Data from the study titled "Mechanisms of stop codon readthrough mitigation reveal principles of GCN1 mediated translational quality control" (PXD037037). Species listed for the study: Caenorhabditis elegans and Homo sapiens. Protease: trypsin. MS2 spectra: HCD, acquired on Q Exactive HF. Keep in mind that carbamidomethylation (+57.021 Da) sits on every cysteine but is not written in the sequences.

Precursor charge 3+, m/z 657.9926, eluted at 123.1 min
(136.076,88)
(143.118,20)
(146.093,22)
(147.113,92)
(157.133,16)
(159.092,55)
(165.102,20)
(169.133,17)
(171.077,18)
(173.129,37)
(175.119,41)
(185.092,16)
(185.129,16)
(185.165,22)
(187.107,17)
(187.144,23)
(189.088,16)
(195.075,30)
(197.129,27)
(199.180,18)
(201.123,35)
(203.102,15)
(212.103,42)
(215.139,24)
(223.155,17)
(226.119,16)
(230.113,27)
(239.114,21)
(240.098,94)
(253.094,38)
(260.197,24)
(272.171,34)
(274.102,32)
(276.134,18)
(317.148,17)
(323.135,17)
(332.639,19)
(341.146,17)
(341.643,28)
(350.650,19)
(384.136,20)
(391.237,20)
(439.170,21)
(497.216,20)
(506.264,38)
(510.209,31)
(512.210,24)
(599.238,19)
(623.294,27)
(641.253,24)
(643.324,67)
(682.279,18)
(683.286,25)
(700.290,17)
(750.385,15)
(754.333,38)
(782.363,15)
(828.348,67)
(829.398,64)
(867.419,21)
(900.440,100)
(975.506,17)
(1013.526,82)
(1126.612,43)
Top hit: QQTGDSTQILAWHDMLK (high)
Formula: C85H134N24O28S
Calculated monoisotopic mass: 1970.9520 Da
Precursor mass error: +2.0 ppm
Cleavages seen: 9 of 16
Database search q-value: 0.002
Protein's organism: Caenorhabditis elegans
Residues whose order the peaks leave open: Q1-Q8
Ions assigned:
| m/z | ion |
|---|---|
| 147.113 | y1+ |
| 157.133 | int LA-CO |
| 159.092 | W immonium |
| 171.077 | int ST-H2O |
| 185.129 | int LA |
| 189.088 | int ST |
| 212.103 | int QT-H2O |
| 230.113 | int QT |
| 239.114 | b2-H2O+ |
| 240.098 | b2-NH3+ |
| 253.094 | int HD |
| 260.197 | y2+ |
| 274.102 | int TGD |
| 317.148 | int STQ |
| 341.146 | b3-NH3+ |
| 384.136 | int HDM |
| 391.237 | y3+ |
| 439.170 | int WHD |
| 497.216 | int HDML |
| 506.264 | y4+ |
| 510.209 | int AWHD |
| 512.210 | b5-H2O+ |
| 599.238 | b6-H2O+ |
| 643.324 | y5+ |
| 700.290 | b7-H2O+ |
| 782.363 | b14-H2O++ |
| 828.348 | b8-H2O+ |
| 829.398 | y6+ |
| 900.440 | y7+ |
| 1013.526 | y8+ |
| 1126.612 | y9+ |